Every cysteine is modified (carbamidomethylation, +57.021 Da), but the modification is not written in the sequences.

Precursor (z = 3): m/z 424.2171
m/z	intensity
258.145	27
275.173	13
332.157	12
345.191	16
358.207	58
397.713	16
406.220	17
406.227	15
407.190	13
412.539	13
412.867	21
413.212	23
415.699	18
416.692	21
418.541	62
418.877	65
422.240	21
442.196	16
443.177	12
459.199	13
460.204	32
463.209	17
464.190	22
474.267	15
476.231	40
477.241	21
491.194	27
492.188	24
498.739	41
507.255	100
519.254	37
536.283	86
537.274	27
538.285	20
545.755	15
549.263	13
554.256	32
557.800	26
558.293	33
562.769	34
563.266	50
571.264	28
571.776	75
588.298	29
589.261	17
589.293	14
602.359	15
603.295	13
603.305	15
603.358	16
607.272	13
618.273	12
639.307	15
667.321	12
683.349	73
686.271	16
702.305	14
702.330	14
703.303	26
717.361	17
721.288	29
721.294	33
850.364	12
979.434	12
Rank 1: KESDKFNFQK
Estimated probability: 99%
Precursor mass error: -4.6 ppm
Intensity explained: 53%
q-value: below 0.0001
Identified fragments:
258.145	27	b2
275.173	13	y2
332.157	12	none
345.191	16	none
358.207	58	none
397.713	16	y6-NH3^2+
406.220	17	none
406.227	15	y6^2+
407.190	13	none
412.539	13	none
412.867	21	none
413.212	23	none
415.699	18	none
416.692	21	b7-NH3^2+
418.541	62	parent-NH3^3+
418.877	65	parent-NH3^3+ isotope
422.240	21	y3
442.196	16	b4-H2O
443.177	12	b4-NH3
459.199	13	none
460.204	32	b4
463.209	17	none
464.190	22	none
474.267	15	none
476.231	40	none
477.241	21	none
491.194	27	none
492.188	24	none
498.739	41	b8^2+
507.255	100	y8^2+
519.254	37	y4-NH3
536.283	86	y4
537.274	27	none
538.285	20	none
545.755	15	none
549.263	13	none
554.256	32	b9-NH3^2+
557.800	26	none
558.293	33	none
562.769	34	b9^2+
563.266	50	y9-NH3^2+
571.264	28	b5-NH3
571.776	75	y9^2+
588.298	29	b5
589.261	17	none
589.293	14	none
602.359	15	none
603.295	13	none
603.305	15	none
603.358	16	none
607.272	13	none
618.273	12	none
639.307	15	none
667.321	12	none
683.349	73	y5
686.271	16	none
702.305	14	none
702.330	14	none
703.303	26	none
717.361	17	b6-H2O
721.288	29	none
721.294	33	none
850.364	12	none
979.434	12	none

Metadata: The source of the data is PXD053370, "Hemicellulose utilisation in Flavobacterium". Organism of origin: Flavobacterium sp. F52. Recorded for this sample: strain: DSM2064 (UW101); material: whole cells; medium: minimal A medium with xyloglucan. Protein cleavage by trypsin. The experiment used Orbitrap Fusion as its mass spectrometer.